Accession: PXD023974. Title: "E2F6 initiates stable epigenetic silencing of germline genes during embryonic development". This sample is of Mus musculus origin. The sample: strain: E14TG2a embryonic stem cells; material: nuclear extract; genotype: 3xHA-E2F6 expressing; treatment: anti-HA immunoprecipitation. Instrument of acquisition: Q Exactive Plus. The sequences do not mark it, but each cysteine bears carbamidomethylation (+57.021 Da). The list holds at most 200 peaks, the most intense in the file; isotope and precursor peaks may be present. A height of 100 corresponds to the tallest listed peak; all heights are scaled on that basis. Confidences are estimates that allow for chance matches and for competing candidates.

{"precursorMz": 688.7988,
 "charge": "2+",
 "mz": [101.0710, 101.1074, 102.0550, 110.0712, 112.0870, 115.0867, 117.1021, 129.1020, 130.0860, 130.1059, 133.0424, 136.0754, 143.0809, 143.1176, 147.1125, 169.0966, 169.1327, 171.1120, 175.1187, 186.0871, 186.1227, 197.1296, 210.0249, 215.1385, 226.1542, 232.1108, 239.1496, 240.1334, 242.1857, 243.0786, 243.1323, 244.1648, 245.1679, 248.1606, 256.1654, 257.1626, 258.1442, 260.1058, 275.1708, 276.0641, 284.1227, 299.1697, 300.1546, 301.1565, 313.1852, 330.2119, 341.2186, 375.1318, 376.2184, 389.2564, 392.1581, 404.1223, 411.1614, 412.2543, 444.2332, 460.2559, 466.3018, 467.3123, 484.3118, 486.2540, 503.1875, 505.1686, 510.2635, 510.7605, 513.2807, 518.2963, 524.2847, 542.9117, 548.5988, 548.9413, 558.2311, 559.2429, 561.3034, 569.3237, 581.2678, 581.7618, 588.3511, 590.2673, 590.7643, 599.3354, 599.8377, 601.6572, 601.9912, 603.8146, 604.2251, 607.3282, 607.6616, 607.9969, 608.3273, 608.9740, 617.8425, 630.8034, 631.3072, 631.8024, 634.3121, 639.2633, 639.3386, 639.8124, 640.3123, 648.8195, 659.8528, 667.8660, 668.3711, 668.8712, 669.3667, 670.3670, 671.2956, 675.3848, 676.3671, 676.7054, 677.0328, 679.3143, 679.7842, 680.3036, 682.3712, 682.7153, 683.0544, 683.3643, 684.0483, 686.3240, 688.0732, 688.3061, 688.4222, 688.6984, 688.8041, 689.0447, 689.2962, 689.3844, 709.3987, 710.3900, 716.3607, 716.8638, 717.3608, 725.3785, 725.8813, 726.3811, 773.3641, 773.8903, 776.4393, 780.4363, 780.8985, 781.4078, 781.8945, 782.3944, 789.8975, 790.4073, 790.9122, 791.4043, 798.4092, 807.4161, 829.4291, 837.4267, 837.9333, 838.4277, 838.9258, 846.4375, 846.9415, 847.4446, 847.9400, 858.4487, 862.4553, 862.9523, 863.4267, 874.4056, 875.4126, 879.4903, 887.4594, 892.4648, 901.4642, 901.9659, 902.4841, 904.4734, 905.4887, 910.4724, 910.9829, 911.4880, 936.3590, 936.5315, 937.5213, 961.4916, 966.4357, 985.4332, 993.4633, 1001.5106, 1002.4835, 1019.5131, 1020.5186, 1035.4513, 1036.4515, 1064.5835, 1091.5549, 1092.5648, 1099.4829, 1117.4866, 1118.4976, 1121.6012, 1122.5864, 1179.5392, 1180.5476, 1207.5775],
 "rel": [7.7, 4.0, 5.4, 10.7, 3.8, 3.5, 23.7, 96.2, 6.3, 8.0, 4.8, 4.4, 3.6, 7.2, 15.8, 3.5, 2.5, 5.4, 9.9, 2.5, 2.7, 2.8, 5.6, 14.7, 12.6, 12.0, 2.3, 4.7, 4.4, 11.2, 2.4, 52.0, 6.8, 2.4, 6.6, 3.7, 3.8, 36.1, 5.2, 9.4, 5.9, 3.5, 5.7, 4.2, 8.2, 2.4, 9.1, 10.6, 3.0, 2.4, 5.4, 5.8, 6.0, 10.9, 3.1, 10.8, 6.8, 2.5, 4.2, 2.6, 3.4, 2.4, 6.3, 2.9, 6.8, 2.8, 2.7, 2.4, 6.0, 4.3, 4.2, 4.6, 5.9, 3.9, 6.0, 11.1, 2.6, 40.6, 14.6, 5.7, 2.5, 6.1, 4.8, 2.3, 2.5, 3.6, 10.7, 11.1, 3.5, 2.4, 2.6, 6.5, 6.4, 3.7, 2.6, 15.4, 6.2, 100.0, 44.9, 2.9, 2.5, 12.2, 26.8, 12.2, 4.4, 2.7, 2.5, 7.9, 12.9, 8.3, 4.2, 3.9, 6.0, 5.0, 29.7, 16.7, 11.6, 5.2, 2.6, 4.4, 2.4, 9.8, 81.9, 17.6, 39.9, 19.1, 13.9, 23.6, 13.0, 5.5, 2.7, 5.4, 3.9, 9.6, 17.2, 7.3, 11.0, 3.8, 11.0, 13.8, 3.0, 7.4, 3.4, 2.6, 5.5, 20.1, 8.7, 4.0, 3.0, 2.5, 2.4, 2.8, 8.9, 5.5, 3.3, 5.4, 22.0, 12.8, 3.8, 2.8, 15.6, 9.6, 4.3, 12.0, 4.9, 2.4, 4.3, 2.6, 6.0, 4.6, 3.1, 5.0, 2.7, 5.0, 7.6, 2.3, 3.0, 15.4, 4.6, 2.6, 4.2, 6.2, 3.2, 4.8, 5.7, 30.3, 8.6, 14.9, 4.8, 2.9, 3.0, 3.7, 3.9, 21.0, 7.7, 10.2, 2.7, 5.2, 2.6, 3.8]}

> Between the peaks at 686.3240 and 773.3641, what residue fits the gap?
Gap: 87.0401 | Match: serine (S) | Residue mass: 87.0320

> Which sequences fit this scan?
VCDQTSKFS[+79.9663]PK
Confidence: 0.99

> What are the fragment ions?
y(1) 147.1125
y(2) 244.1648
y(3) 411.1614
y(4) 558.2311
y(5) 686.3240
y(6) 773.3641
y(7) 874.4056
y(9) 1117.4866
y(9)^2 559.2429
y(10)^2 639.2633
b(2) 260.1058
b(3) 375.1318
b(4) 503.1875
b(8) 966.4357
y(1)-H2O 129.1020
y(1)-NH3 130.0860
y(2)-H2O 226.1542
y(3)-H3PO4 313.1852
y(4)-H3PO4 460.2559
y(5)-H3PO4 588.3511
y(6)-H3PO4 675.3848
y(8)-NH3 985.4332
y(9)-H3PO4 1019.5131
y(9)-H2O 1099.4829
y(9)-H3PO4^2 510.2635
y(10)-H3PO4 1179.5392
b(9)-H3PO4 1035.4513
a(2) 232.1108
parent-H3PO4^2 639.8124
parent^2 688.8041
int. CDQ 404.1223
int. CDQT 505.1686
Q immonium 101.0710
K immonium 101.1074
C(cam) immonium 133.0424
y(1)-H2O 13C 130.1059
y(2) 13C 245.1679
y(9)-H3PO4^2 13C 510.7605
parent-H3PO4^2 13C 640.3123
parent^2 13C 689.2962
y(7) 13C 875.4126
y(9)-H3PO4 13C 1020.5186
b(9)-H3PO4 13C 1036.4515
y(9) 13C 1118.4976
y(10)-H3PO4 13C 1180.5476